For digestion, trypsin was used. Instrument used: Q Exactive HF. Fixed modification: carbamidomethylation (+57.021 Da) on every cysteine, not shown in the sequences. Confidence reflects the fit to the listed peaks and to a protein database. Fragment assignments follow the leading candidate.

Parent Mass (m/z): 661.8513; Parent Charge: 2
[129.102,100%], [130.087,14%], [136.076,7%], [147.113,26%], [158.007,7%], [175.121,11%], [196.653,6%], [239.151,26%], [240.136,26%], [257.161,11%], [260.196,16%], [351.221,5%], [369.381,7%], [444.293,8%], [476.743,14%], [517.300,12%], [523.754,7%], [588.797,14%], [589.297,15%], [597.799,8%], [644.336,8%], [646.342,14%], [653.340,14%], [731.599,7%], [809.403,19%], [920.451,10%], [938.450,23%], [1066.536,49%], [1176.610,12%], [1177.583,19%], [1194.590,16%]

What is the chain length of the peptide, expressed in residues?
10 amino acid residues.

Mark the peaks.
129.102 [y1-H2O], 130.087 [y1-NH3], 136.076 [imm(Y)], 147.113 [y1], 239.151 [b2-H2O], 240.136 [b2-NH3], 257.161 [b2], 260.196 [y2], 517.300 [y4], 588.797 [b9++], 589.297 [y9-NH3++], 597.799 [y9++], 646.342 [y5], 653.340 [p-NH3++], 809.403 [y6], 920.451 [y7-H2O], 938.450 [y7], 1066.536 [y8], 1176.610 [b9], 1177.583 [y9-NH3], 1194.590 [y9]

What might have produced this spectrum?
KQKEYEEQLK, probability 99%